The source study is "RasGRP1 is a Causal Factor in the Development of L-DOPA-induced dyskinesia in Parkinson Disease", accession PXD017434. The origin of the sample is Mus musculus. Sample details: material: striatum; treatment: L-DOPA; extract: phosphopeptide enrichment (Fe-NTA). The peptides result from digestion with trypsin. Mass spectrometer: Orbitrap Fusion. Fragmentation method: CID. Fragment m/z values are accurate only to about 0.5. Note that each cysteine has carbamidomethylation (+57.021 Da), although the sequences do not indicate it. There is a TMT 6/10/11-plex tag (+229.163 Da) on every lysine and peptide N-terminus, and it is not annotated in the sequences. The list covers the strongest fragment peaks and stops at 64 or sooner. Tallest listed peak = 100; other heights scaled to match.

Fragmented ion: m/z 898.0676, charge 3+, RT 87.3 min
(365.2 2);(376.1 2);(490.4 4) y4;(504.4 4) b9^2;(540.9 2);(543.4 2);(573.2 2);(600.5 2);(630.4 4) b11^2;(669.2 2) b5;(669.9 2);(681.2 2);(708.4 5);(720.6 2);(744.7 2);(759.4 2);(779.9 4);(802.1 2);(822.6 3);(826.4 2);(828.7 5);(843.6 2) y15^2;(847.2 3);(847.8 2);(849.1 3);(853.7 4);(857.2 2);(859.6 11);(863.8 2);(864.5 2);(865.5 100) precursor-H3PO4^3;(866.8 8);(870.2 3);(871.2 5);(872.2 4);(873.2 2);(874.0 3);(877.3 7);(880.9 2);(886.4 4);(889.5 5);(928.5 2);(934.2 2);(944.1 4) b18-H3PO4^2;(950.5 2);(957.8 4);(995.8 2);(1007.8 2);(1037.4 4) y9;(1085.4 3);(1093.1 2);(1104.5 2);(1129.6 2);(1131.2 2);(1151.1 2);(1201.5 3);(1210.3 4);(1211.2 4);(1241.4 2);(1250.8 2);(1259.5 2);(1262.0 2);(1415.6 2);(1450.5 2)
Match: ASPALGSGHHDGS[Phospho]GDSLEMSSLDR
Confidence in the match: probable
Other contenders: ASPALGSGHHDGSGDS[Phospho]LEMSSLDR, unlikely
The fragments leave the site open.
Monoisotopic mass: 2691.1799 Da | Mass error: +0.4 ppm | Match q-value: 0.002 | Order not fixed by the main ion series: A1-L5, G6-H9, H10-D11, G12-D15, S16-S20, S21-R24